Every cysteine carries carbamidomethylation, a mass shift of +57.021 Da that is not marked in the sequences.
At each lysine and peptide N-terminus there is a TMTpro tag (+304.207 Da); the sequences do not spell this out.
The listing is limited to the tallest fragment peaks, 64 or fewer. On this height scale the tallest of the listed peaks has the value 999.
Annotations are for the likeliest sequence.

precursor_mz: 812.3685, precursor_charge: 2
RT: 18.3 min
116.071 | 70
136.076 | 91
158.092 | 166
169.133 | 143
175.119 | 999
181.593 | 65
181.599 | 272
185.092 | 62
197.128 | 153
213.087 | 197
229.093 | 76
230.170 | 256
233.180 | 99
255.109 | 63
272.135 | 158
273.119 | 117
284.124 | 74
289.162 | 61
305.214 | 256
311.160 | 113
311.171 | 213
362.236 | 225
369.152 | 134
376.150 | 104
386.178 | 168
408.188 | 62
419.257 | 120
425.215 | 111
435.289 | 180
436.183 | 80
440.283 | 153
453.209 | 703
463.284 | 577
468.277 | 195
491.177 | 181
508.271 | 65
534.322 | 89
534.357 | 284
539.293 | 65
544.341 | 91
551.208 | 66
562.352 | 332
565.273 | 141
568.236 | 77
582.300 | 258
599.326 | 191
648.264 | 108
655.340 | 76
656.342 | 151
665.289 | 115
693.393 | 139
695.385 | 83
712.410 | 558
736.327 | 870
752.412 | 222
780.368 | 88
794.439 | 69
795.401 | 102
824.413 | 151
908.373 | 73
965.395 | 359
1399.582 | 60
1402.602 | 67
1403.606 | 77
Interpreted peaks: 175.119 (y1+ +R) | 453.209 (y3+ +YD) | 568.236 (y4+ +D) | 665.289 (y5+ +P) | 736.327 (y6+ +A) | 908.373 (y8+ +GD) | 468.277 (b1+ +Y) | 158.092 (y1-NH3+) | 272.135 (y2-H2O+) | 273.119 (y2-NH3+) | 436.183 (y3-NH3+) | 551.208 (y4-NH3+) | 648.264 (y5-NH3+) | 824.413 (b5-CH4SO+) | 440.283 (a1+) | 780.368 (precursor-CH4SO++) | 284.124 (internal DAP) | 376.150 (internal PDY) | 491.177 (internal PDYD) | 136.076 (immonium Y) | 305.214 (whole tag)
Suggested sequence: YTM[+15.9949]GDAPDYDR - 99%
Modified residues: oxidation on M3
Precursor mass error: +1.1 ppm
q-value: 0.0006

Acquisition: Species of origin: Mus musculus. Sample conditions: material: liver; mixed channels: liver from 8 mouse strains (129S1/SvImJ, A/J, C57BL/6J, CAST/EiJ, NOD/ShiLtJ, NZO/HlLtJ, PWK/PhJ, WSB/EiJ). The proteins had been digested by trypsin. Instrument: Orbitrap Eclipse; fragmentation: HCD.